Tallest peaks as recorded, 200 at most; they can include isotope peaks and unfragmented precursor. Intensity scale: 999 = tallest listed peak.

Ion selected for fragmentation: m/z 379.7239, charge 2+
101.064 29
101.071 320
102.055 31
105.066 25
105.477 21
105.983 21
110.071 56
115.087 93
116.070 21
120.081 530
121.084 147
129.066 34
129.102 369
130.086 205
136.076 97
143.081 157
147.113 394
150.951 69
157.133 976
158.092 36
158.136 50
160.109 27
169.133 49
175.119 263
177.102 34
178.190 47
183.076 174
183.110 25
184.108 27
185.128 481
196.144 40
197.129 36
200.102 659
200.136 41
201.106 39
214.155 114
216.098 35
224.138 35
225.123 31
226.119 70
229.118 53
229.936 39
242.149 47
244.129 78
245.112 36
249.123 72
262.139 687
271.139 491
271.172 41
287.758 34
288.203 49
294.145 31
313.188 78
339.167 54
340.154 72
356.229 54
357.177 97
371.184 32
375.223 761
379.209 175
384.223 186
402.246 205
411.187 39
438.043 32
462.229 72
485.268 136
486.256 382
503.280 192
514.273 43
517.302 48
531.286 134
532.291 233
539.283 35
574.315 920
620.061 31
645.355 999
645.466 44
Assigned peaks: 147.113 [y1 +K], 262.139 [y2 +D], 375.223 [y3 +L], 503.280 [y4 +Q], 574.315 [y5 +A], 645.355 [y6 +A], 185.128 [b2 +LA], 384.223 [b4 +AQ], 129.102 [y1-H2O], 130.086 [y1-NH3], 244.129 [y2-H2O], 245.112 [y2-NH3], 485.268 [y4-H2O], 486.256 [y4-NH3], 157.133 [a2], 356.229 [a4], 115.087 [AA-CO internal], 143.081 [AA internal], 200.102 [AQ internal], 214.155 [QL-CO internal], 229.118 [LD internal], 242.149 [QL internal], 271.139 [AAQ internal], 313.188 [AQL internal], 357.177 [QLD internal], 101.071 [imm(Q)], 158.136 [a2 isotope], 201.106 [AQ internal isotope]
Sequence: LAAQLDK - very high, 99%
Mods: none
Monoisotopic mass: 757.4334 Da
Intensity explained: 72%
Bond coverage: 6 of 6
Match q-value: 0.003
Observed mass: 757.433 Da

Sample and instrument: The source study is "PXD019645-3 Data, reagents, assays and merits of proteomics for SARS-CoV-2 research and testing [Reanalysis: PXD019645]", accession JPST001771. The study provides deep proteomes of cell line models used in SARS-CoV-2 research (Calu-3, Caco-2, ACE2-transfected A549, Vero E6) and follows proteome changes upon SARS-CoV-2 infection of Vero E6 cells. It also builds spectral libraries for DIA and PRM assays of viral proteins. The digest was prepared with trypsin. Instrument for these spectra: Orbitrap Fusion Lumos.